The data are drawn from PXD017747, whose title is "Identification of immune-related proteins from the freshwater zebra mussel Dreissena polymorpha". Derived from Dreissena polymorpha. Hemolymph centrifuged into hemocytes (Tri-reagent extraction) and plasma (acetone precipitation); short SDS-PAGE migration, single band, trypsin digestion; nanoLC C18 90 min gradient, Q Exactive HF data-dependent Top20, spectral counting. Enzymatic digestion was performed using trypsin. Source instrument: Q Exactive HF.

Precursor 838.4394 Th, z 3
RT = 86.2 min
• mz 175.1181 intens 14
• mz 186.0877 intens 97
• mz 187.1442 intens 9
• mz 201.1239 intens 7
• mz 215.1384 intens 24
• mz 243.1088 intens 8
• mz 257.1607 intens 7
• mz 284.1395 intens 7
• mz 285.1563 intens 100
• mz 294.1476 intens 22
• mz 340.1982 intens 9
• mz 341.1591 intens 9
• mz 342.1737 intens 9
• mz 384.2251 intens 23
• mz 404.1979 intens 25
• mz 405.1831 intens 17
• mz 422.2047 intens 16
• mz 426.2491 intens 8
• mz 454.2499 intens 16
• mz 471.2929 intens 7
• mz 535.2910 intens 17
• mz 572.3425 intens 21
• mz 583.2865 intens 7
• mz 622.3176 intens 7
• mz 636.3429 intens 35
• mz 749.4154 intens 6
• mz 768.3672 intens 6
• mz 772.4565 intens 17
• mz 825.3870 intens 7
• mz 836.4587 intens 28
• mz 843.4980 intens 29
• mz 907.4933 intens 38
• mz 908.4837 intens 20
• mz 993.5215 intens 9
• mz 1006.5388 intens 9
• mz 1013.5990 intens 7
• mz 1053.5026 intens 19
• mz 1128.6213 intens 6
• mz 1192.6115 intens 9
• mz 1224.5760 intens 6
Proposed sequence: ANVVGPWIENQLDAVASITIQM[Oxidation]K - confident, 99%
Mods: oxidation on M22
Formula: C111H181N29O35S
Mass error: -1.3 ppm
Share of listed intensity explained: 83%
Bonds covered: 11 of 22
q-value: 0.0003
Source protein: F-actin cross-linking protein (DPMN_090261, A0A9D4KXE1)
Location: 637-659
Taxon: Dreissena polymorpha
Precursor neutral mass: 2512.296 Da
Stretches of unproven order: A1-N2, G5-L12, D13-V15, M22-K23
Peaks accounted for:
• mz 175.1181 intens 14 = none
• mz 186.0877 intens 97 = b2
• mz 187.1442 intens 9 = int. IT-28
• mz 201.1239 intens 7 = int. SI
• mz 215.1384 intens 24 = int. IT
• mz 243.1088 intens 8 = int. NQ
• mz 257.1607 intens 7 = a3
• mz 284.1395 intens 7 = int. PW
• mz 285.1563 intens 100 = b3
• mz 294.1476 intens 22 = y2
• mz 340.1982 intens 9 = none
• mz 341.1591 intens 9 = int. GPW
• mz 342.1737 intens 9 = none
• mz 384.2251 intens 23 = b4
• mz 404.1979 intens 25 = y3-18
• mz 405.1831 intens 17 = y3-17
• mz 422.2047 intens 16 = y3
• mz 426.2491 intens 8 = none
• mz 454.2499 intens 16 = y8^2
• mz 471.2929 intens 7 = y4-64
• mz 535.2910 intens 17 = y4
• mz 572.3425 intens 21 = y5-64
• mz 583.2865 intens 7 = none
• mz 622.3176 intens 7 = none
• mz 636.3429 intens 35 = y5
• mz 749.4154 intens 6 = y6
• mz 768.3672 intens 6 = int. PWIENQ
• mz 772.4565 intens 17 = y7-64
• mz 825.3870 intens 7 = none
• mz 836.4587 intens 28 = y7
• mz 843.4980 intens 29 = y8-64
• mz 907.4933 intens 38 = y8
• mz 908.4837 intens 20 = none
• mz 993.5215 intens 9 = none
• mz 1006.5388 intens 9 = none
• mz 1013.5990 intens 7 = y10-64
• mz 1053.5026 intens 19 = none
• mz 1128.6213 intens 6 = y11-64
• mz 1192.6115 intens 9 = y11
• mz 1224.5760 intens 6 = none